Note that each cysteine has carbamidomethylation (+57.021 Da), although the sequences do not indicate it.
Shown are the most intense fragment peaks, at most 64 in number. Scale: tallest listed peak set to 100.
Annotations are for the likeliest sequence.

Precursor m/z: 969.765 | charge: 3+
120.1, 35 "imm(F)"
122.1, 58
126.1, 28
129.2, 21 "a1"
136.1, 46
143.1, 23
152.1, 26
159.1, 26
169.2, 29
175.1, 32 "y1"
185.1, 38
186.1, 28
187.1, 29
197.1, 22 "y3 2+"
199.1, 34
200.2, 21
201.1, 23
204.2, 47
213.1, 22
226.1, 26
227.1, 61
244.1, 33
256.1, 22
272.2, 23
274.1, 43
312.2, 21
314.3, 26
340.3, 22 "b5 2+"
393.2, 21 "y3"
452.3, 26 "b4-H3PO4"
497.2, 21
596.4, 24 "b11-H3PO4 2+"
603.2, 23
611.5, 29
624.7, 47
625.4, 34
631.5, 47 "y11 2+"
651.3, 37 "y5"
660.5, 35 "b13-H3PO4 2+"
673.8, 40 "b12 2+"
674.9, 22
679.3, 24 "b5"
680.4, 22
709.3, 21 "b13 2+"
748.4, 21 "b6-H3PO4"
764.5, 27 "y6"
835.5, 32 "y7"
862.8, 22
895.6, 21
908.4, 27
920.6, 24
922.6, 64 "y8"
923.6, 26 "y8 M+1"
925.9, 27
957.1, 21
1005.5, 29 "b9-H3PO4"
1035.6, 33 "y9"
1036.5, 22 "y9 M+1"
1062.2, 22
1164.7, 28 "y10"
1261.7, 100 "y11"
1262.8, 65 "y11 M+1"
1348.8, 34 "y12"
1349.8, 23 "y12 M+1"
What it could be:
1. RLS[+79.9663]LES[+79.9663]EGAGEGAAASPELSALEEAFR [confident]
PTMs: phosphorylation on S3 and phosphorylation on S6; Formula: C116H189N33O50P2; Intensity explained: 45%; Backbone bonds with an ion: 13 of 26; Protein: Tubulin polymerization-promoting protein (TPPP, O94811); Protein positions: 30-56; Order not fixed by the main ion series: R1-E5, S6-G12, A25-F26

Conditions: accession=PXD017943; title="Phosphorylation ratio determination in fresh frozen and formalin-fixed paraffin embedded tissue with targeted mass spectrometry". The biological source of the sample is Homo sapiens. Conditions of this sample: material: formalin-fixed paraffin-embedded brain tissue; clinical group: normal brain. Instrument for these spectra: Orbitrap Fusion Lumos. The fragment scans are low resolution (about ±0.5 m/z).